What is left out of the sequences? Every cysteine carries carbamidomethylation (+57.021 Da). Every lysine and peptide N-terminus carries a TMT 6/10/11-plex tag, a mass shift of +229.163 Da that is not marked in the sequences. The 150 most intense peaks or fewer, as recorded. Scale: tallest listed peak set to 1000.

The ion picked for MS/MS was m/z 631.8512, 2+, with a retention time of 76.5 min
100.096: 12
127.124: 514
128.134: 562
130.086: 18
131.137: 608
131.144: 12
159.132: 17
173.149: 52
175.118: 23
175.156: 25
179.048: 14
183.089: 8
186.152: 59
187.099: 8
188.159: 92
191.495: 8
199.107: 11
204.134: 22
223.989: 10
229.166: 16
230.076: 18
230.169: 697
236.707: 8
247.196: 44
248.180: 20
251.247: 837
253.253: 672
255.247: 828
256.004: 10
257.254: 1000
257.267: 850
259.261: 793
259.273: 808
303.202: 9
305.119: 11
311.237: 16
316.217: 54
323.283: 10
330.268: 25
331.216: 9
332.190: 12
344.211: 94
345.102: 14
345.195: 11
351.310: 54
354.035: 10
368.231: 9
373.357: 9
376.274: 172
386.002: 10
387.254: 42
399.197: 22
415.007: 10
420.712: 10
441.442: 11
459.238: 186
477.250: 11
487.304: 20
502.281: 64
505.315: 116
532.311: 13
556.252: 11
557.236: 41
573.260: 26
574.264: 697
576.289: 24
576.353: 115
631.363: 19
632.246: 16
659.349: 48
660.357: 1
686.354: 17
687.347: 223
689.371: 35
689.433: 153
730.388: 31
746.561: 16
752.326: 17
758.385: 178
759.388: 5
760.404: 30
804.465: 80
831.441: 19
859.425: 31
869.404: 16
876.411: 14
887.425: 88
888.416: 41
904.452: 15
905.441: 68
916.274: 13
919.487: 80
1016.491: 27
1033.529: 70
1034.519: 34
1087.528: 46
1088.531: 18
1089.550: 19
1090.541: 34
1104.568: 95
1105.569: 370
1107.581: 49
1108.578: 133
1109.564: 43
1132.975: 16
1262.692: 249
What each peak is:
* 376.27 = y1 +K
* 505.32 = y2 +E
* 576.35 = y3 +A
* 689.43 = y4 +L
* 804.47 = y5 +D
* 919.49 = y6 +D
* 344.21 = b1 +N
* 459.24 = b2 +D
* 574.26 = b3 +D
* 687.35 = b4 +L
* 758.39 = b5 +A
* 887.43 = b6 +E
* 487.30 = y2-H2O
* 556.25 = b3-H2O
* 557.24 = b3-NH3
* 316.22 = a1
* 659.35 = a4
* 730.39 = a5
* 1262.69 = p
* 230.17 = whole tag
* 127.12 = reporter ion
* 128.13 = reporter ion
* 131.14 = reporter ion
* 131.14 = reporter ion
* 660.36 = a4 13C
* 759.39 = b5 13C
Peptide matches:
  NDDLAEK	near certain
Modified residues: only the fixed ones
Explained intensity: 38%
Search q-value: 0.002
Observed mass: 1261.688 Da
Order taken from the database: none

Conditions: Species: Mytilus galloprovincialis. Recorded for this sample: material: oocytes; multiplexed conditions: seawater control, DMSO 1.5 M, ethylene glycol 1.5 M, each cryoprotectant with flash freezing or monitored slow freezing; fraction: 1. Peptides were produced with trypsin as the protease. Instrument = LTQ Orbitrap Elite.